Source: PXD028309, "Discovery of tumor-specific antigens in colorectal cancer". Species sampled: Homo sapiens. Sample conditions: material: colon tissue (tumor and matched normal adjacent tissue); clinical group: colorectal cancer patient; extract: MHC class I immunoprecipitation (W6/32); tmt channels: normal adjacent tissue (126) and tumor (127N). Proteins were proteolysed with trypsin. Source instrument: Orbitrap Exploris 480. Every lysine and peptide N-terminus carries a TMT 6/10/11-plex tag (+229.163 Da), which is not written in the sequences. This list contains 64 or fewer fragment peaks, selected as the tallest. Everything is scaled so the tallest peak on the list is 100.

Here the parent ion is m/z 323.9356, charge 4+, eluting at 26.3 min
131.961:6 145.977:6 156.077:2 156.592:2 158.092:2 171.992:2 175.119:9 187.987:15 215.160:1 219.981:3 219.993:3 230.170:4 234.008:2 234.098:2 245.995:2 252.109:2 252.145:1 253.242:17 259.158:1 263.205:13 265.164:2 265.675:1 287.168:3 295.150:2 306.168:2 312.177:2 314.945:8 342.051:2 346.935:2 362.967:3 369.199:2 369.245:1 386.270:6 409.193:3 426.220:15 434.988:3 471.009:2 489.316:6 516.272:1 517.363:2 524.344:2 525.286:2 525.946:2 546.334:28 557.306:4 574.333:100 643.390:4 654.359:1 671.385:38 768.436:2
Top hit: RMGPPVGGHR [99%]
PTMs: only the fixed ones; Calculated mass: 1291.7134 Da; Cleavages seen: 9 of 9; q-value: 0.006; Protein: Heterogeneous nuclear ribonucleoprotein L (HNRNPL, P14866); Species: Homo sapiens; Precursor neutral mass: 1291.713 Da; Order taken from the database: none
Ions assigned: 156.592 -> y2^2, 158.092 -> y1-NH3, 175.119 -> y1, 230.170 -> tag ion, 252.109 -> internal GGH, 259.158 -> b2^2, 295.150 -> y2-NH3, 312.177 -> y2, 369.199 -> y3, 386.270 -> b1, 409.193 -> y4-NH3, 426.220 -> y4, 489.316 -> a2, 525.286 -> y5, 546.334 -> a3, 557.306 -> b3-NH3, 574.333 -> b3, 643.390 -> a4, 654.359 -> b4-NH3, 671.385 -> b4, 768.436 -> b5